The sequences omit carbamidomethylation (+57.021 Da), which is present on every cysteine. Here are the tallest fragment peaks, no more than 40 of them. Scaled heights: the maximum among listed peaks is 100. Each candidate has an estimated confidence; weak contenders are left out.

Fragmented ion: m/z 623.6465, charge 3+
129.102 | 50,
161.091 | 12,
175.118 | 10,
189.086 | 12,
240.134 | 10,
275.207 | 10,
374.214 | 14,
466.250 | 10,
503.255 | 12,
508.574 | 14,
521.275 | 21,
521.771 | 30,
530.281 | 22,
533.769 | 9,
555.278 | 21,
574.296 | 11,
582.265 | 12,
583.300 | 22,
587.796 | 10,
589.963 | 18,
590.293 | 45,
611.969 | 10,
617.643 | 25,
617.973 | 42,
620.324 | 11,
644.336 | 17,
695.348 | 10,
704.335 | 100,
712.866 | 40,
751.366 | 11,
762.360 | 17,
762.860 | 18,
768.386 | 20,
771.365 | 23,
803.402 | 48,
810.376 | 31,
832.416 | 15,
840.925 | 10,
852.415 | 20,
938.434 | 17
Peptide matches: {"TSQQHLDQKVNSEAQR": 0.99}
Precursor error: +2.1 ppm
Cleavages seen: 13 of 15
Protein match: Coiled-coil domain-containing protein 13 (Ccdc13, D3YV10)
Location: 410-425
Protein's organism: Mus musculus
Measured neutral mass: 1867.918 Da
Stretches of unproven order: A14-Q15
Peak annotations:
129.102 | 50 ?,
161.091 | 12 a2,
175.118 | 10 y1,
189.086 | 12 b2,
240.134 | 10 ?,
275.207 | 10 ?,
374.214 | 14 y3,
466.250 | 10 y8²⁺,
503.255 | 12 y4,
508.574 | 14 ?,
521.275 | 21 y9-H2O²⁺,
521.771 | 30 y9-NH3²⁺,
530.281 | 22 y9²⁺,
533.769 | 9 b9²⁺,
555.278 | 21 ?,
574.296 | 11 b10-H2O²⁺,
582.265 | 12 b5,
583.300 | 22 b10²⁺,
587.796 | 10 y10²⁺,
589.963 | 18 y15³⁺,
590.293 | 45 y5,
611.969 | 10 ?,
617.643 | 25 precursor-H2O³⁺,
617.973 | 42 precursor-NH3³⁺,
620.324 | 11 ?,
644.336 | 17 y11²⁺,
695.348 | 10 b6,
704.335 | 100 y6,
712.866 | 40 y12²⁺,
751.366 | 11 ?,
762.360 | 17 ?,
762.860 | 18 ?,
768.386 | 20 y13-NH3²⁺,
771.365 | 23 ?,
803.402 | 48 y7,
810.376 | 31 b7,
832.416 | 15 y14-NH3²⁺,
840.925 | 10 y14²⁺,
852.415 | 20 ?,
938.434 | 17 b8

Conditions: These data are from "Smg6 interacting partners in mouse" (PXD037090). Species of origin: Mus musculus. Sample conditions: material: chromatoid body from testis; genotype: Smg6 germ-cell conditional knockout (Ngn3-Cre); extract: DDX4 immunoprecipitation (chromatoid body isolation). Cleaved with trypsin. Precursors were fragmented using HCD; instrument: LTQ Orbitrap Elite.